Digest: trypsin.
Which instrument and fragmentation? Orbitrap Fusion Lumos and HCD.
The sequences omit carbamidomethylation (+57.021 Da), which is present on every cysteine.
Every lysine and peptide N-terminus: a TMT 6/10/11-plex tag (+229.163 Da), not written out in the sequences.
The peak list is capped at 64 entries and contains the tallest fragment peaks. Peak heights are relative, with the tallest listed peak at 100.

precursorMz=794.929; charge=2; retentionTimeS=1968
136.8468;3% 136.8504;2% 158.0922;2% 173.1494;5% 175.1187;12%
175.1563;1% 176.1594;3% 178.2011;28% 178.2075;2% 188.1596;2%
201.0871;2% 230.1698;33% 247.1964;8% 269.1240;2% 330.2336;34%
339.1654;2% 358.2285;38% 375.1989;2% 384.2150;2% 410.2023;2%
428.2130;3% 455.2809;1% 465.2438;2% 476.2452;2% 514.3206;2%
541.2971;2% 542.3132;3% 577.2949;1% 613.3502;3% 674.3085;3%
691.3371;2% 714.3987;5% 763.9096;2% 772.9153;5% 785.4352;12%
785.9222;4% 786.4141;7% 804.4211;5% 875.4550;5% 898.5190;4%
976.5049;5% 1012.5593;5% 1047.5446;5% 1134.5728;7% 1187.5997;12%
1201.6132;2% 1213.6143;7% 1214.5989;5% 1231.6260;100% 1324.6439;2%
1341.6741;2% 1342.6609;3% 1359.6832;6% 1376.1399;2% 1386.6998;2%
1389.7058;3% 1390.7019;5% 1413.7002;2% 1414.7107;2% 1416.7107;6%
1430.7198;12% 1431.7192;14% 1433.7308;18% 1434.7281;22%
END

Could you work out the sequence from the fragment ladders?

At charge 2+, a precursor m/z of 794.929 gives a neutral mass of 1587.843 Da.

Reading the y ions from the C-terminus, with water plus a proton (19.018) as the start:
y1 175.1187: +156.1009 = R
y3 375.1989: +200.0802 = a gap consistent with A + E
y4 476.2452: +101.0463 = T
y5 577.2949: +101.0497 = T
y6 691.3371: +114.0422 = N
y7 804.4211: +113.0840 = L/I
y8 875.4550: +71.0339 = A
y9 976.5049: +101.0499 = T
y10 1047.5446: +71.0397 = A
y11 1134.5728: +87.0282 = S
y12 1231.6260: +97.0532 = P
Subtract the last y ion from the whole peptide (MH+): 357.22 = Q with the terminal +229.16

b ions: N-terminus first, starting mass one proton (1.007):
b1 358.2285: +357.2212 = Q with the terminal +229.16
b2 455.2809: +97.0524 = P
b3 542.3132: +87.0323 = S
b4 613.3502: +71.0370 = A
b5 714.3987: +101.0485 = T
b6 785.4352: +71.0365 = A
b7 898.5190: +113.0838 = L/I
b8 1012.5593: +114.0403 = N

What the steps support is QPSATALNTT{200.0802}R; they leave the rest open. Mass does not tell L from I, so L stands for either.

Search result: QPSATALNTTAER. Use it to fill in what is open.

200.0802 = AE (calculated 200.080)
Whole peptide: calculated 1587.842 Da, measured 1587.843.

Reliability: firm
Interpreted peaks:
ion	m/z
y12	1231.6260
b1	358.2285
a1	330.2336
whole tag	230.1698
y1	175.1187
b6	785.4352
y11	1134.5728
y12-H2O	1213.6143
precursor-NH3++	786.4141
y9	976.5049
y10	1047.5446
b8	1012.5593
y12-NH3	1214.5989
y7	804.4211
y8	875.4550
b5	714.3987
precursor-H2O++	785.9222
b7	898.5190
y6-NH3	674.3085
internal-PSATA	428.2130
b3	542.3132
b4	613.3502
y1-NH3	158.0922
internal-PSATAL	541.2971
y3	375.1989
y6	691.3371
internal-AE	201.0871
a3	514.3206
y4	476.2452
b2	455.2809
y5	577.2949